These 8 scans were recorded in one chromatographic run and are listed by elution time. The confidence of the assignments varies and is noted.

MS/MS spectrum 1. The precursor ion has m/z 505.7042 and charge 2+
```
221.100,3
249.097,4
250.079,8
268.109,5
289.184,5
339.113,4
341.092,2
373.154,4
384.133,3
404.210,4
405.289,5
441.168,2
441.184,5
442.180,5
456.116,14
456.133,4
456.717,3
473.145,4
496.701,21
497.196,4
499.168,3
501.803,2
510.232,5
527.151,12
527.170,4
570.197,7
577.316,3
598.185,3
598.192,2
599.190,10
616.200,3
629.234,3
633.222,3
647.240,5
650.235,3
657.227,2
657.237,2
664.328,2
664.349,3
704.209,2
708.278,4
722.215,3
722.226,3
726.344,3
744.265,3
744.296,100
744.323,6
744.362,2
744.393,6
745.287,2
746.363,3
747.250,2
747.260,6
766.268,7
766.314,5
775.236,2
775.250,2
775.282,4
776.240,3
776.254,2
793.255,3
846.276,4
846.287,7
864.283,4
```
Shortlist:
#1 EHPY[Phospho]DAAK (confidence 99%)
What each peak is: 289.18 is y3, 404.21 is y4, 647.24 is y5, 744.30 is y6, 441.18 is y7++, 722.22 is b5, 793.26 is b6, 864.28 is b7, 629.23 is y5-H2O, 249.10 is b2-H2O, 704.21 is b5-H2O, 775.25 is b6-H2O, 846.29 is b7-H2O, 456.72 is precursor-H3PO4++, 496.70 is precursor-H2O++, 497.20 is precursor-NH3++, 456.12 is int(PY[Phospho]D), 527.15 is int(PY[Phospho]DA), 598.19 is int(PY[Phospho]DAA)

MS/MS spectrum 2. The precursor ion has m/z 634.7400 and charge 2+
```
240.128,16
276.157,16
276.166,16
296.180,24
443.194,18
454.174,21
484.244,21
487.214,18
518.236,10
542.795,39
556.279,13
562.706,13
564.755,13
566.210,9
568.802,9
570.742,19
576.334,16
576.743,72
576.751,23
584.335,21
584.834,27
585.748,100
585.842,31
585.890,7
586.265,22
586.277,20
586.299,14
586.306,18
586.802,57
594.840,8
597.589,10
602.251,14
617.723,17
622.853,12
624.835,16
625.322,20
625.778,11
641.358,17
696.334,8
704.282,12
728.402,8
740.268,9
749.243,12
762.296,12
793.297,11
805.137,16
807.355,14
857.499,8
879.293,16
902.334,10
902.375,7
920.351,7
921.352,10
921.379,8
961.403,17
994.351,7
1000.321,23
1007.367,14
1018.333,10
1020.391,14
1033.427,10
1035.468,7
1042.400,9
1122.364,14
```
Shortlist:
#1 HLESS[Phospho]DEDEK (confidence 65%)
#2 HLES[Phospho]SDEDEK (confidence 35%)
These differ only in where the modification sits.
What each peak is (best match): 276.16 is y2, 1018.33 is y8, 566.21 is y9++, 749.24 is b6, 1122.36 is b9, 704.28 is y6-H3PO4, 920.35 is y8-H3PO4, 1000.32 is y8-H2O, 1033.43 is y9-H3PO4, 585.75 is precursor-H3PO4++

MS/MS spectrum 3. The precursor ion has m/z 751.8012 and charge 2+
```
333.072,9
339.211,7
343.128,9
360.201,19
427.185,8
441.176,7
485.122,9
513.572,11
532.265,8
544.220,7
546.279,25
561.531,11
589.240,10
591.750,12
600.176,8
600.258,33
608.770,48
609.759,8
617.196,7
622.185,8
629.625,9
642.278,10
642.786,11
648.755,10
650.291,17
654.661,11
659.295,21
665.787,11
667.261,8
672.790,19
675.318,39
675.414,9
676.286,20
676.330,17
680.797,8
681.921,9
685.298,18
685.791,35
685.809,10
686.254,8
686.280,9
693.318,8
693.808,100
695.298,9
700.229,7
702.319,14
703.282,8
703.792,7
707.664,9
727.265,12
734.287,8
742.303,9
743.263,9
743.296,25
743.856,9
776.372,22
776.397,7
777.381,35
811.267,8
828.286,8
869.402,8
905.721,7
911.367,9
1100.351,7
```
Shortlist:
#1 STS[Phospho]ENQTEWNAR (confidence 90%)
What each peak is: 360.20 is y3, 546.28 is y4, 675.32 is y5, 776.37 is y6, 485.12 is b4, 828.29 is b7, 608.77 is y10-H3PO4++, 648.76 is y10-H2O++, 659.30 is y11-H3PO4++, 743.30 is precursor-NH3++

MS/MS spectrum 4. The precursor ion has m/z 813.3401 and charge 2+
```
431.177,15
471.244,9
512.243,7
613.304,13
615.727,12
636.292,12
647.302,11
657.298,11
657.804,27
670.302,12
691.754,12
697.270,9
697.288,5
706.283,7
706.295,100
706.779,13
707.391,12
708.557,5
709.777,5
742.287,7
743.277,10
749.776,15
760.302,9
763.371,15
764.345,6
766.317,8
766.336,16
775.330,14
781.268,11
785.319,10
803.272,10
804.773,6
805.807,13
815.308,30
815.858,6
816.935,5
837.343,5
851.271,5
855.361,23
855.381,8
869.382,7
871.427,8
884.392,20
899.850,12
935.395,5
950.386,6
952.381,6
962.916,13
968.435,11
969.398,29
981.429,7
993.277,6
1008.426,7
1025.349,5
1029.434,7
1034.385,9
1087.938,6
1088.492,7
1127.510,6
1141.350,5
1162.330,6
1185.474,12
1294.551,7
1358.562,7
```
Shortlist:
#1 VDPEDTNLNQDS[Phospho]AK (confidence 90%)
What each peak is: 742.29 is y6, 855.36 is y7, 969.40 is y8, 1185.47 is y10, 706.30 is y12++, 884.39 is b8, 837.34 is y7-H2O, 871.43 is y8-H3PO4, 952.38 is y8-NH3, 657.30 is y12-H3PO4++, 697.29 is y12-H2O++, 981.43 is b9-NH3, 764.35 is precursor-H3PO4++, 670.30 is int(PEDTNL)

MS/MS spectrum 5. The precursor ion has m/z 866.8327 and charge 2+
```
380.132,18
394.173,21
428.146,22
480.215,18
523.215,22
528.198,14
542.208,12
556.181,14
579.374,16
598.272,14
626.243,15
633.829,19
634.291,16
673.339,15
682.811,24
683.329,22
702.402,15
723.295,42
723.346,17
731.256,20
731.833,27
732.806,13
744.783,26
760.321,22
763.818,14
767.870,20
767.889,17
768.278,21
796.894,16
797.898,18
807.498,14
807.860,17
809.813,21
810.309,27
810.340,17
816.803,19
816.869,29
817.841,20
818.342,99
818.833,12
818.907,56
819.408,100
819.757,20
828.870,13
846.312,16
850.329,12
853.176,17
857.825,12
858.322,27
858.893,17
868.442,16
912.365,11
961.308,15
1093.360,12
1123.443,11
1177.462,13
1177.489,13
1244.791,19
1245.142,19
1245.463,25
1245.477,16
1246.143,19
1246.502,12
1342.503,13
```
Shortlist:
#1 DGDMHS[Phospho]SSLTVEC[Carbamidomethyl]SK (confidence 65%)
#2 DGDMHSS[Phospho]SLTVEC[Carbamidomethyl]SK (confidence 20%)
#3 DGDMHSSS[Phospho]LTVEC[Carbamidomethyl]SK (confidence 15%)
These differ only in where the modification sits.
What each peak is (best match): 394.17 is y3, 523.22 is y4, 723.35 is y6, 1177.49 is y10, 723.30 is y12++, 556.18 is b5, 819.41 is y7-NH3, 731.83 is y13-H3PO4++, 760.32 is y14-H3PO4++, 912.37 is b9-H3PO4, 1093.36 is b10-H2O, 744.78 is b14-H3PO4++, 817.84 is precursor-H3PO4++, 857.83 is precursor-H2O++, 858.32 is precursor-NH3++

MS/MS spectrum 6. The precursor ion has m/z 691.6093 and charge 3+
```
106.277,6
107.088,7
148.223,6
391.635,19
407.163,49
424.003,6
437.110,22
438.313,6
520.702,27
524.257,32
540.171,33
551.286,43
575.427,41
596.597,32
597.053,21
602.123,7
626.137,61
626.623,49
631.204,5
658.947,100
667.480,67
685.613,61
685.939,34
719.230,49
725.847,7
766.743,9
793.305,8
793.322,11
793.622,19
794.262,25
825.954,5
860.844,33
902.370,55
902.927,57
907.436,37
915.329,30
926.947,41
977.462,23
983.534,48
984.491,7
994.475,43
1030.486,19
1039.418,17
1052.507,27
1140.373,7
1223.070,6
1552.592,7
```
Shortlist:
#1 T[Phospho]AS[Phospho]ETRSEGSEYEEIPK (confidence 30%)
#2 T[Phospho]ASETRS[Phospho]EGSEYEEIPK (confidence 25%)
#3 T[Phospho]ASET[Phospho]RSEGSEYEEIPK (confidence 10%)
#4 TAS[Phospho]ETRS[Phospho]EGSEYEEIPK (confidence 10%)
These differ only in where the modification sits.
What each peak is (best match): 907.44 is y7, 994.48 is y8, 540.17 is b9++, 794.26 is b13++, 915.33 is b15++, 977.46 is y8-NH3, 902.37 is y15-NH3++, 658.95 is precursor-H3PO4+++, 685.61 is precursor-H2O+++, 685.94 is precursor-NH3+++

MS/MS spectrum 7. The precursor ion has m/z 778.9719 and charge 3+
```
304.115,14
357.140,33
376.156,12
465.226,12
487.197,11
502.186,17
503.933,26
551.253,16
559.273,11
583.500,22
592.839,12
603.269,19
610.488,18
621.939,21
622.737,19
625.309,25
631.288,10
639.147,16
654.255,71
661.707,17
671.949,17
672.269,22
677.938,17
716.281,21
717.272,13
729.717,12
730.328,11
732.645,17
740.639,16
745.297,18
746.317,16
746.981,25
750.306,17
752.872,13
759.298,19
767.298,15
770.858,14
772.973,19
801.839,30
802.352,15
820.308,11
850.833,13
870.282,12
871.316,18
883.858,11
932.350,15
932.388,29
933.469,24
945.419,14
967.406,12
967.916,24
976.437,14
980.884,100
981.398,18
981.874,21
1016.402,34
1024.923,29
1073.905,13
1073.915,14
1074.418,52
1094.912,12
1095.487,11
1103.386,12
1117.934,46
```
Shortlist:
#1 TSDAPYDSADDWS[Phospho]EHISSSGK (confidence 40%)
#2 TSDAPYDS[Phospho]ADDWSEHISSSGK (confidence 35%)
#3 TSDAPY[Phospho]DSADDWSEHISSSGK (confidence 5%)
#4 TSDAPYDSADDWSEHIS[Phospho]SSGK (confidence 5%)
These differ only in where the modification sits.
What each peak is (best match): 465.23 is y5, 850.83 is y15++, 932.35 is y16++, 980.88 is y17++, 1016.40 is y18++, 677.94 is y18+++, 1073.92 is y19++, 716.28 is y19+++, 304.12 is b3, 750.31 is b7, 1094.91 is b20++, 801.84 is y15-H3PO4++, 967.41 is y18-H3PO4++, 1024.92 is y19-H3PO4++, 357.14 is b4-H2O, 870.28 is b15-H2O++, 746.32 is precursor-H3PO4+++, 772.97 is precursor-H2O+++, 967.92 is y18-H3PO4++ M+1

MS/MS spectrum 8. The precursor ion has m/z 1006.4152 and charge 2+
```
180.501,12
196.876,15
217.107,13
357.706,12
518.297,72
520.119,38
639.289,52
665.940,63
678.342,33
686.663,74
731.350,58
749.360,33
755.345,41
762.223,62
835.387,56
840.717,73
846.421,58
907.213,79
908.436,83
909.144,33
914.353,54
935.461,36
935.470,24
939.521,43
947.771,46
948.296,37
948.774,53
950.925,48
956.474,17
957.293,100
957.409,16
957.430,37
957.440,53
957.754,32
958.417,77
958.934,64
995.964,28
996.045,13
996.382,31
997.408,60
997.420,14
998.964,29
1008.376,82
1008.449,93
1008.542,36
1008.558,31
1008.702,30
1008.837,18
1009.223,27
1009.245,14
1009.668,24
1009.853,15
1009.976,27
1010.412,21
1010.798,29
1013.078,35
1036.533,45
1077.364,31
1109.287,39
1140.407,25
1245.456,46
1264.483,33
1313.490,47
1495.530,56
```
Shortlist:
#1 KGSS[Phospho]GNAS[Phospho]EVSVAC[Carbamidomethyl]LTER (confidence 20%)
#2 KGS[Phospho]SGNAS[Phospho]EVSVAC[Carbamidomethyl]LTER (confidence 20%)
#3 KGS[Phospho]S[Phospho]GNASEVSVAC[Carbamidomethyl]LTER (confidence 15%)
These differ only in where the modification sits.
What each peak is (best match): 518.30 is y4, 749.36 is y6, 935.46 is y8, 1077.36 is b10, 731.35 is y6-H2O, 1245.46 is b12-H2O, 957.43 is precursor-H3PO4++, 997.41 is precursor-H2O++

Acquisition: Sample from Homo sapiens. HEK293T cells expressing GFP-fused SRC kinase domain variants were compared with GFP-only control cells. Phosphopeptides were enriched and analysed by phosphoproteomics to study the effects of the variants. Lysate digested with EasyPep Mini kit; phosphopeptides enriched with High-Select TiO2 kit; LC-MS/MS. Sample details: strain: HEK293T; material: cell lysate; extract: TiO2 phosphopeptide enrichment. Peptides were produced with trypsin as the protease.